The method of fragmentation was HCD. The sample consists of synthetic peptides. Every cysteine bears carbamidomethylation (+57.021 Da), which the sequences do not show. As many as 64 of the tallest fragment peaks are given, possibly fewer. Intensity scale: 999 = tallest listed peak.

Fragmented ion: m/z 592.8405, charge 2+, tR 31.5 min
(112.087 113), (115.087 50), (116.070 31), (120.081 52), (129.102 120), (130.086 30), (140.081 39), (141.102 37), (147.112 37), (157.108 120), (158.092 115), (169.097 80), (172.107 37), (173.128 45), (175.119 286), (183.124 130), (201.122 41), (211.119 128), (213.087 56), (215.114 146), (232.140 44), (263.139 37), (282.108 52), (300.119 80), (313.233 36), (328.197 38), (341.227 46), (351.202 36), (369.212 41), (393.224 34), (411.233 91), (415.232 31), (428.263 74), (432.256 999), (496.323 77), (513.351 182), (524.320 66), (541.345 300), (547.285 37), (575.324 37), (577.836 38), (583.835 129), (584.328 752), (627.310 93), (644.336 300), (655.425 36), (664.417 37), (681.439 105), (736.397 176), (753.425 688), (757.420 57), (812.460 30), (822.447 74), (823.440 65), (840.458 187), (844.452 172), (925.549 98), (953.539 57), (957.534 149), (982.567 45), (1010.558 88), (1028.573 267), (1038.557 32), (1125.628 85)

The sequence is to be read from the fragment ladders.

A precursor at m/z 592.8405 with charge 2+ means a neutral mass of 1183.666 Da.

y series read C-terminus first; origin at water plus a proton (19.018):
y1 175.119: +156.101 = R
y2 232.140: +57.021 = G
y4 432.256: +200.116 = a gap that fits L/I + S, or T + V (order open)
y5 547.285: +115.029 = D
y6 644.336: +97.051 = P
y7 757.420: +113.084 = L/I
y8 844.452: +87.032 = S
y9 957.534: +113.082 = L/I
y10 1028.573: +71.039 = A
Intact peptide (MH+) less the final y ion: 156.10 = R

b series, reading in from the N-terminus, initial value a proton (1.007):
b? 341.227: +340.220 = a stretch that the mass alone does not identify
b? 428.263: +87.036 = S
b? 541.345: +113.082 = L/I
b? 753.425: +212.080 = a gap that fits D + P (order open)
b? 840.458: +87.033 = S
b? 953.539: +113.081 = L/I
b? 1010.558: +57.019 = G
Delta (MH+ - H2O - last b): 156.11 = R

matched_peptide = RAISIPDSLGR; calculated_mass = 1183.667 Da. Telling L from I takes more than these masses.

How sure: 0.99
Identified fragments:
112.087  imm R-NH3
157.108  y1-H2O
158.092  y1-NH3
173.128  int(IS-CO)
175.119  y1
201.122  int(IS)
211.119  b2-NH3
213.087  int(PD)
215.114  y2-NH3
232.140  y2
282.108  int(PDS-H2O)
300.119  int(PDS)
313.233  a3
328.197  y3-NH3
341.227  b3
411.233  b4-NH3
415.232  y4-NH3
428.263  b4
432.256  y4
513.351  a5
524.320  b5-NH3
541.345  b5
547.285  y5
583.835  p-H2O^2+
584.328  p-NH3^2+
627.310  y6-NH3
644.336  y6
736.397  b7-NH3
753.425  b7
757.420  y7
812.460  a8
822.447  b8-H2O
840.458  b8
844.452  y8
925.549  a9
953.539  b9
957.534  y9
982.567  a10
1010.558  b10
1028.573  y10